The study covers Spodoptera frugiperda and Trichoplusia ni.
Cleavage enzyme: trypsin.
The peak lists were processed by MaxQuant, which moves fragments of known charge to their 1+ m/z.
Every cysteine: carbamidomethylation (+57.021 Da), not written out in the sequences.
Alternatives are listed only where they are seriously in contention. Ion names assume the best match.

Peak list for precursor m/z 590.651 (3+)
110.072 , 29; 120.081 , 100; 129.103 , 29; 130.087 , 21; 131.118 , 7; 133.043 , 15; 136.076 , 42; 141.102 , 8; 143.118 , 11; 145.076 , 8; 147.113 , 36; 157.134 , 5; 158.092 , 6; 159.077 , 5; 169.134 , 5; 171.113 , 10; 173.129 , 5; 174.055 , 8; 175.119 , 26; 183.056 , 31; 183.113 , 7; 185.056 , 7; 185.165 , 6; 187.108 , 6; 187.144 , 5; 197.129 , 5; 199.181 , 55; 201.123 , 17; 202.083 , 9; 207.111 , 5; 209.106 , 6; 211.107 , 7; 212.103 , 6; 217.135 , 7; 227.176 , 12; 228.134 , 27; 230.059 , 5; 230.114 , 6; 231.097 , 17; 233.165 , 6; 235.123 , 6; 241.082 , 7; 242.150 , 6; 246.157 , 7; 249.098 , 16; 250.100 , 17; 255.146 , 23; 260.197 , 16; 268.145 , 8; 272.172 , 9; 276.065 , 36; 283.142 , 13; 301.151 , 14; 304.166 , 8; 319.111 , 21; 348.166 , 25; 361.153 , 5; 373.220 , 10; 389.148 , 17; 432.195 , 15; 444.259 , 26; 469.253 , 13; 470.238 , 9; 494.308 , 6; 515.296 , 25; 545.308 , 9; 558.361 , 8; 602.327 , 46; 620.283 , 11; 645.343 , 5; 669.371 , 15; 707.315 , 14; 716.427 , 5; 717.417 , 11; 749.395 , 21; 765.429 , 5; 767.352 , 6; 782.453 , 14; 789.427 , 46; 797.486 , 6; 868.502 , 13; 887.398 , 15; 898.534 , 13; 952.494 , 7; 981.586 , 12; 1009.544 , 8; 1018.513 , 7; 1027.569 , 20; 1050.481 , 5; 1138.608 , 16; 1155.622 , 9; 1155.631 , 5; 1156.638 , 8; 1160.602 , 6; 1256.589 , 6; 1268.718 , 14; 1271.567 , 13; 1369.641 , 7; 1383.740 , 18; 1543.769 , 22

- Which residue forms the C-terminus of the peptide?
  That is lysine (K).

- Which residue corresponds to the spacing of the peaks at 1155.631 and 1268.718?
  Delta = 113.087; match: leucine or isoleucine (L/I) (residue mass 113.084).

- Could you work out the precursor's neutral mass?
  1768.931 Da; that is (m/z − 1.00728) times 3.

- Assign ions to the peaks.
  147.113 -> y1+ +K, 260.197 -> y2+ +I, 494.308 -> y4+ +PH, 797.486 -> y6+ +FR, 898.534 -> y7+ +T, 1027.569 -> y8+ +E, 1155.631 -> y9+ +Q, 1268.718 -> y10+ +I, 1383.740 -> y11+ +D, 1543.769 -> y12+ +C, 227.176 -> b2+ +LL, 129.103 -> y1-H2O+, 130.087 -> y1-NH3+, 1138.608 -> y9-NH3+, 199.181 -> a2+, 389.148 -> int(LCD), 110.072 -> imm H, 120.081 -> imm F, 133.043 -> imm C(cam)

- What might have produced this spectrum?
  LLCDIQETFRPHIK 99%

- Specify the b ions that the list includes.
  b2.

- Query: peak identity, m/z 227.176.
  The ion b2+ accounts for m/z 227.176: the first 2 residues (LL), charge 1+.

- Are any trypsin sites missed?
  No.